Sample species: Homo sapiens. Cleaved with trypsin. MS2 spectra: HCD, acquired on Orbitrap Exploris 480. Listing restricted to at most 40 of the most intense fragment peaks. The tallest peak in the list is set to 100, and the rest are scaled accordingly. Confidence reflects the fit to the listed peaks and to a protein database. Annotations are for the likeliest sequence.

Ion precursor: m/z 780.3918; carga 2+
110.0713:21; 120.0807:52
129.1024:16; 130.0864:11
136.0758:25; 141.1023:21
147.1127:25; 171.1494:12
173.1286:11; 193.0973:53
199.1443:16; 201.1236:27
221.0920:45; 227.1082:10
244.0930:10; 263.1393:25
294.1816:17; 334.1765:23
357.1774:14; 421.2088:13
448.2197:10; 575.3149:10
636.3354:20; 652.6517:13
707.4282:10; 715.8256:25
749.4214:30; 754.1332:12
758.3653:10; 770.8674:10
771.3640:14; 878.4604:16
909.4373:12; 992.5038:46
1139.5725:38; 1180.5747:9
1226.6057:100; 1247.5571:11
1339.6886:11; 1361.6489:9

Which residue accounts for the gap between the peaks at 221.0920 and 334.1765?
Gap of 113.0845 observed, consistent with residue mass 113.0841 for leucine or isoleucine (L/I).

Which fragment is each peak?
F immonium at 120.0807; y1-H2O at 129.1024; y1-NH3 at 130.0864; Y immonium at 136.0758; y1 at 147.1127; int(IS-CO) at 173.1286; a2 at 193.0973; int(IS) at 201.1236; b2 at 221.0920; int(NE) at 244.0930; y2 at 294.1816; b3 at 334.1765; int(NEL) at 357.1774; b4 at 421.2088; y5 at 636.3354; y6 at 749.4214; y7 at 878.4604; y8 at 992.5038; y9 at 1139.5725; y10 at 1226.6057; y11 at 1339.6886

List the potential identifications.
GYISFNELNDLFK
ID confidence: almost certain

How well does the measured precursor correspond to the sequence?
The deviation from the calculated m/z of 780.3907 is +1.5 ppm.

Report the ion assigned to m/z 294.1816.
m/z 294.1816 corresponds to y2, i.e. the last 2 residues (FK), charge 1+.

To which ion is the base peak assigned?
m/z 1226.6057 is labelled y10, which refers to the last 10 residues (SFNELNDLFK), charge 1+.

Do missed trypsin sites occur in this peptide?
None present.